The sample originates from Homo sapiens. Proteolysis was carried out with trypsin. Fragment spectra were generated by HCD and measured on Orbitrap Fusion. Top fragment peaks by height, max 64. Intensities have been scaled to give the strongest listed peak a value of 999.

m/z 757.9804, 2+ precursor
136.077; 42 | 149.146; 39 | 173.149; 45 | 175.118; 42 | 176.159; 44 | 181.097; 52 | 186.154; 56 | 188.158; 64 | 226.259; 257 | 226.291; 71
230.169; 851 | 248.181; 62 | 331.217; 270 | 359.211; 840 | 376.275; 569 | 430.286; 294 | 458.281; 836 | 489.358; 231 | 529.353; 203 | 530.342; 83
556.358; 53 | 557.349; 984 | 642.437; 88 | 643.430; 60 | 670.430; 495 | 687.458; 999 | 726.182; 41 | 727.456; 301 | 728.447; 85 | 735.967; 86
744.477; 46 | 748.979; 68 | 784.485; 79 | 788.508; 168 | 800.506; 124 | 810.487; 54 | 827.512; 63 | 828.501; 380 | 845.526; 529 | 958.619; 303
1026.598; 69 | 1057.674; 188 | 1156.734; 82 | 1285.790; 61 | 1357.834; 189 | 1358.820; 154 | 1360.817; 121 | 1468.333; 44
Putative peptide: [TMT6plex]-EVVIGTPTLK[TMT6plex]
Match confidence: high, 99%
Mods: a TMT 6/10/11-plex tag on the N-terminus and a TMT 6/10/11-plex tag on K10 | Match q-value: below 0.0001 | Species: Homo sapiens | Precursor neutral mass: 1513.946 Da
Annotated peaks:
mz,ion
230.169,intact tag
331.217,a1
359.211,b1
376.275,y1
430.286,a2
458.281,b2
489.358,y2
557.349,b3
642.437,a4
670.430,b4
687.458,y4
727.456,b5
748.979,p-H2O²⁺
788.508,y5
800.506,a6
810.487,b6-H2O
827.512,y6-H2O
828.501,b6
845.526,y6
958.619,y7
1026.598,b8
1057.674,y8
1156.734,y9